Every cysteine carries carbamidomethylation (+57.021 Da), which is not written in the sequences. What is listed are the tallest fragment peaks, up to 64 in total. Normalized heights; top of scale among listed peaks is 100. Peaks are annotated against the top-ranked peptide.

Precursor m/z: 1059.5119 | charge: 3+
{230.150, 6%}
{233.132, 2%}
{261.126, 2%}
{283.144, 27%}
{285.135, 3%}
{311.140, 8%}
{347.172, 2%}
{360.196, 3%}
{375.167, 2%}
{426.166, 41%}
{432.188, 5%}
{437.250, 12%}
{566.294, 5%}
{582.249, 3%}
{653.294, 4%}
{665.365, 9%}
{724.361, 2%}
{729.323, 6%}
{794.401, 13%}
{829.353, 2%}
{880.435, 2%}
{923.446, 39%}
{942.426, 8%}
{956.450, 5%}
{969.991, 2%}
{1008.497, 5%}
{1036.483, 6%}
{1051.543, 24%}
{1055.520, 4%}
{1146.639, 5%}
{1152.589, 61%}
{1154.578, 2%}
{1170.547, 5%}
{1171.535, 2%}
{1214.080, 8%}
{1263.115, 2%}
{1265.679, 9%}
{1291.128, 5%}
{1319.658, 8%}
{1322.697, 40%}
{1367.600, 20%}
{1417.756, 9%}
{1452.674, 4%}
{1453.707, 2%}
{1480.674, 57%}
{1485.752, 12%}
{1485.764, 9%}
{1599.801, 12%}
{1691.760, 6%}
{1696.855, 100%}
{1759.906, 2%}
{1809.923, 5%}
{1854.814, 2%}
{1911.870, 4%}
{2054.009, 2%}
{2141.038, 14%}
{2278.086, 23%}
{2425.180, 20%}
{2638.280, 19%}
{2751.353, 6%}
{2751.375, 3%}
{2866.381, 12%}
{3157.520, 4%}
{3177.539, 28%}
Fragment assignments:
437.250 y3 +YVR
566.294 y4 +E
665.365 y5 +V
794.401 y6 +E
923.446 y7 +E
1051.543 y8 +K
1152.589 y9 +T
1265.679 y10 +I
1322.697 y11 +G
1485.764 y12 +Y
1599.801 y13 +N
1696.855 y14 +P
1809.923 y15 +L
969.991 y16^2 +E
2054.009 y17 +D
2141.038 y18 +S
2278.086 y19 +H
2425.180 y20 +F
1291.128 y22^2 +GV
2638.280 y23 +G
1319.658 y23^2
2751.353 y24 +L
2866.381 y25 +D
311.140 b2 +FY
426.166 b3 +D
653.294 b6 +LGG
1036.483 b9 +VFH
1367.600 b12 +SDE
1480.674 b13 +L
1691.760 b15 +PN
1854.814 b16 +Y
1911.870 b17 +G
283.144 a2
1008.497 a9
1452.674 a13
230.150 internal TK
285.135 internal FH
375.167 internal PNY
432.188 internal PNYG
Potential peptides:
1. FYDLGGVFHSDELPNYGITKEEVEYVR - 0.99
Mods: none; Calculated monoisotopic mass: 3175.5138 Da; Intensity explained: 84%; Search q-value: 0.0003; Species: Nitrososphaera viennensis; Residues whose order the peaks leave open: F1-Y2, Y25-R27

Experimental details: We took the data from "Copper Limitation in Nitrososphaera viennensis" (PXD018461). Species sampled: Nitrososphaera viennensis EN76. The sample: strain: EN76; material: cells; treatment: copper limitation (TETA chelator); time: 13 days; extract: TRIzol protein extract. Digestion enzyme: trypsin. Data acquired on Q Exactive Plus. Fragments with a clear isotope pattern were recalculated as singly charged ions.